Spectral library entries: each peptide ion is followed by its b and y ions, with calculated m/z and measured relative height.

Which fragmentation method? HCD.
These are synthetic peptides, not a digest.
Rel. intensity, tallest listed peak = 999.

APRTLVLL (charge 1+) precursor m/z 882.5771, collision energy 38
<pre>
> 169.10 : 387 [b2]
> 325.20 : 999 [b3]
> 426.25 : 387 [b4]
> 539.33 : 322 [b5]
> 638.40 : 580 [b6]
> 714.49 : 451 [y6]
> 751.48 : 580 [b7]
> 811.54 : 161 [y7]
</pre>

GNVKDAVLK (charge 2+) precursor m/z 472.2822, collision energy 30
<pre>
> 147.11 : 729 [y1]
> 260.20 : 709 [y2]
> 271.14 : 30 [b3]
> 337.22 : 140 [y6++]
> 359.27 : 110 [y3]
> 399.24 : 280 [b4]
> 430.30 : 240 [y4]
> 443.77 : 999 [y8++]
> 514.26 : 50 [b5]
> 545.33 : 749 [y5]
> 585.30 : 90 [b6]
> 673.42 : 170 [y6]
> 684.37 : 210 [b7]
> 797.45 : 120 [b8]
> 886.54 : 20 [y8]
</pre>

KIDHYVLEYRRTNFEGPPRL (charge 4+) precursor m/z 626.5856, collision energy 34
<pre>
> 132.10 : 238 [y1]
> 242.19 : 79 [b2]
> 288.20 : 16 [y2]
> 357.21 : 95 [b3]
> 378.71 : 32 [b6++]
> 385.26 : 32 [y3]
> 465.25 : 95 [y8++]
> 482.31 : 48 [y4]
> 494.27 : 48 [b4]
> 502.60 : 317 [y12+++]
> 539.33 : 206 [y5]
> 583.31 : 63 [y14+++]
> 593.82 : 79 [y10++]
> 616.34 : 111 [y15+++]
> 657.34 : 48 [b5]
> 668.37 : 48 [y6]
> 670.69 : 190 [y16+++]
> 716.38 : 761 [y17+++]
> 753.40 : 95 [y12++]
> 754.72 : 999 [y18+++]
> 792.41 : 650 [y19+++]
> 817.92 : 63 [y13++]
> 998.53 : 32 [b8]
</pre>

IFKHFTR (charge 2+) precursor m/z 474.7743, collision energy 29
<pre>
> 175.12 : 110 [y1]
> 261.16 : 110 [b2]
> 276.17 : 190 [y2]
> 280.65 : 260 [y4++]
> 344.70 : 350 [y5++]
> 389.25 : 10 [b3]
> 418.23 : 470 [y6++]
> 423.24 : 290 [y3]
> 560.29 : 999 [y4]
> 688.39 : 609 [y5]
> 835.46 : 210 [y6]
</pre>

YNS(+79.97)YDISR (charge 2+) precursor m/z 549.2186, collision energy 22
<pre>
> 175.12 : 100 [y1]
> 262.15 : 589 [y2]
> 278.11 : 919 [b2]
> 375.24 : 360 [y3]
> 445.11 : 220 [b3]
> 467.69 : 330 [y7++]
> 490.26 : 749 [y4]
> 653.33 : 500 [y5]
> 723.20 : 150 [b5]
> 820.32 : 999 [y6]
> 934.37 : 450 [y7]
</pre>

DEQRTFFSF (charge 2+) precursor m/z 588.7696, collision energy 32
<pre>
> 166.09 : 999 [y1]
> 245.08 : 90 [b2]
> 253.12 : 839 [y2]
> 315.65 : 20 [b5++]
> 389.18 : 20 [b6++]
> 400.19 : 30 [y3]
> 506.23 : 20 [b8++]
> 529.24 : 140 [b4]
> 630.28 : 170 [b5]
> 777.35 : 729 [b6]
> 804.40 : 110 [y6]
> 924.42 : 929 [b7]
> 932.46 : 200 [y7]
> 1011.45 : 390 [b8]
</pre>

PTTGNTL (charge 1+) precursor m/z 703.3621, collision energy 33
<pre>
> 199.11 : 584 [b2]
> 233.15 : 324 [y2]
> 300.16 : 337 [b3]
> 347.19 : 104 [y3]
> 357.18 : 415 [b4]
> 404.21 : 65 [y4]
> 471.22 : 999 [b5]
> 505.26 : 532 [y5]
> 572.27 : 584 [b6]
> 606.31 : 221 [y6]
</pre>

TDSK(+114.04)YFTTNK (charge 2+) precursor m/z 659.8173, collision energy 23
<pre>
> 147.11 : 90 [y1]
> 217.08 : 180 [b2]
> 261.16 : 120 [y2]
> 304.11 : 50 [b3]
> 362.20 : 220 [y3]
> 463.25 : 340 [y4]
> 508.26 : 50 [y7++]
> 546.25 : 140 [b4]
> 551.78 : 999 [y8++]
> 609.29 : 150 [y9++]
> 610.32 : 370 [y5]
> 709.32 : 190 [b5]
> 773.38 : 619 [y6]
> 856.38 : 230 [b6]
> 957.43 : 180 [b7]
> 1015.52 : 130 [y7]
> 1058.48 : 70 [b8]
> 1102.55 : 210 [y8]
> 1172.52 : 40 [b9]
</pre>

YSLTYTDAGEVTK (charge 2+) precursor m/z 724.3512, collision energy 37
<pre>
> 147.11 : 280 [y1]
> 248.16 : 649 [y2]
> 251.10 : 999 [b2]
> 347.23 : 589 [y3]
> 364.19 : 40 [b3]
> 465.23 : 120 [b4]
> 476.27 : 180 [y4]
> 533.29 : 579 [y5]
> 604.33 : 939 [y6]
> 719.36 : 589 [y7]
> 820.40 : 959 [y8]
> 983.47 : 749 [y9]
> 1084.52 : 599 [y10]
> 1197.60 : 120 [y11]
> 1284.63 : 90 [y12]
</pre>

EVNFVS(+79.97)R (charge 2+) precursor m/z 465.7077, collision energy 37
<pre>
> 175.12 : 999 [y1]
> 229.12 : 519 [b2]
> 342.12 : 400 [y2]
> 702.30 : 110 [y5]
</pre>

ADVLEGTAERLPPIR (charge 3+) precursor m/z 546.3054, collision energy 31
<pre>
> 175.12 : 80 [y1]
> 187.07 : 100 [b2]
> 286.14 : 190 [b3]
> 376.25 : 30 [y6++]
> 399.22 : 20 [b4]
> 476.29 : 20 [y8++]
> 482.31 : 60 [y4]
> 526.81 : 30 [y9++]
> 528.27 : 10 [b5]
> 555.32 : 549 [y10++]
> 595.39 : 20 [y5]
> 619.85 : 999 [y11++]
> 675.36 : 20 [b13++]
> 676.39 : 969 [y12++]
> 725.92 : 270 [y13++]
> 757.37 : 20 [b8]
> 783.44 : 100 [y14++]
</pre>

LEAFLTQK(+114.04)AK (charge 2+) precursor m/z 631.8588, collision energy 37
<pre>
> 147.11 : 60 [y1]
> 218.15 : 70 [y2]
> 243.13 : 999 [b2]
> 314.17 : 460 [b3]
> 460.29 : 420 [y3]
> 461.24 : 30 [b4]
> 588.35 : 170 [y4]
> 689.39 : 699 [y5]
> 802.48 : 430 [y6]
> 949.55 : 210 [y7]
> 1020.58 : 260 [y8]
> 1149.63 : 50 [y9]
</pre>

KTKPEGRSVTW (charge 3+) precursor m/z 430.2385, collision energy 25
<pre>
> 205.10 : 529 [y1]
> 230.15 : 90 [b2]
> 306.14 : 190 [y2]
> 358.24 : 30 [b3]
> 442.75 : 10 [b8++]
> 466.24 : 100 [y8++]
> 492.29 : 200 [b9++]
> 530.28 : 40 [y9++]
> 542.81 : 999 [b10++]
> 580.81 : 260 [y10++]
> 705.37 : 40 [y6]
> 834.41 : 10 [y7]
> 931.46 : 130 [y8]
</pre>